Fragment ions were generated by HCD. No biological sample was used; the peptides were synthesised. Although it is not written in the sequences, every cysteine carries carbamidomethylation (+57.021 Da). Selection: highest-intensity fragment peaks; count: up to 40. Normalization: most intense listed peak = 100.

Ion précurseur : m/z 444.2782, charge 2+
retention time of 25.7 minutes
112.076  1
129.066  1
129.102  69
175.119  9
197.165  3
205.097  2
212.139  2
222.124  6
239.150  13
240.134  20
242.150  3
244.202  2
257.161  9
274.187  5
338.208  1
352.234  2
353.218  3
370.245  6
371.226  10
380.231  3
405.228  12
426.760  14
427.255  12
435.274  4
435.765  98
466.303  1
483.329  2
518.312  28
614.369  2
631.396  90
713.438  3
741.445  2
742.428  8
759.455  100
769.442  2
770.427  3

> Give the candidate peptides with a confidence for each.
KQLLMVR - 99%

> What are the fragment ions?
* 175.12 = y1
* 239.15 = b2-H2O
* 240.13 = b2-NH3
* 242.15 = int(QL)
* 257.16 = b2
* 274.19 = y2
* 352.23 = b3-H2O
* 353.22 = b3-NH3
* 370.25 = b3
* 380.23 = y6^2
* 405.23 = y3
* 435.27 = parent-H2O^2
* 435.77 = parent-NH3^2
* 466.30 = b4-NH3
* 483.33 = b4
* 518.31 = y4
* 614.37 = b5
* 631.40 = y5
* 713.44 = b6
* 742.43 = y6-NH3
* 759.46 = y6

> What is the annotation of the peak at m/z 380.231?
Peak at m/z 380.231, assigned y6^2: the last 6 residues (QLLMVR), charge 2+.

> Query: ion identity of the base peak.
The ion y6 gives the peak at m/z 759.455; it corresponds to the last 6 residues (QLLMVR), charge 1+.

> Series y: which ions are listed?
y1, y2, y3, y4, y5 and y6.